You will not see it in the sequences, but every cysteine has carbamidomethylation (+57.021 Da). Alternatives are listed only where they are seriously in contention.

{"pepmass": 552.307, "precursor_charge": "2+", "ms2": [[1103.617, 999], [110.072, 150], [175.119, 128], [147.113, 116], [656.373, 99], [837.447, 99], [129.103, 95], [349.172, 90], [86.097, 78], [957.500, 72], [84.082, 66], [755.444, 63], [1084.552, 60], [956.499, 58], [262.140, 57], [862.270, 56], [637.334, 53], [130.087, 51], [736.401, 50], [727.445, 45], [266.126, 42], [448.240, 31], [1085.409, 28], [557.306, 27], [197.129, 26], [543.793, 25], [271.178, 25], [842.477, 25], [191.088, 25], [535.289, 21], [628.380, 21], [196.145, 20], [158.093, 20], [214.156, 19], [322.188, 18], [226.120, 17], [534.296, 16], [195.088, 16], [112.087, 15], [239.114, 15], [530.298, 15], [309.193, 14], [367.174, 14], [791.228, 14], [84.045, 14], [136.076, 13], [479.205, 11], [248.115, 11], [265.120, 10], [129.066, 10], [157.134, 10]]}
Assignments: 147.113 = y1 +K; 262.140 = y2 +D; 349.172 = y3 +S; 448.240 = y4 +V; 557.306 = b5; 656.373 = b6 +V; 755.444 = b7 +V; 842.477 = b8 +S; 957.500 = b9 +D; 129.103 = y1-H2O; 130.087 = y1-NH3; 322.188 = y6-NH3^2; 628.380 = a6; 727.445 = a7; 543.793 = p-NH3^2; 84.045 = imm(E-H2O); 84.082 = imm(K-NH3); 86.097 = imm(L/I); 112.087 = imm(R-NH3)
Candidates:
1. TREGLVVSDK | 0.99
PTMs: none | Elemental formula: C46H82N14O17 | Calculated mass: 1102.5982 Da | Source protein: Small ribosomal subunit protein uS17 (rpsQ, A0ABY3Z8W2) | Order not fixed by the main ion series: T1-L5

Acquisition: Biological source: Streptomyces rimosus subsp. rimosus. Sample details: material: cells. Digested with trypsin. Instrument for these spectra: Q Exactive HF. Multiply charged fragments may be listed at their singly charged m/z, since the data were charge-deconvoluted.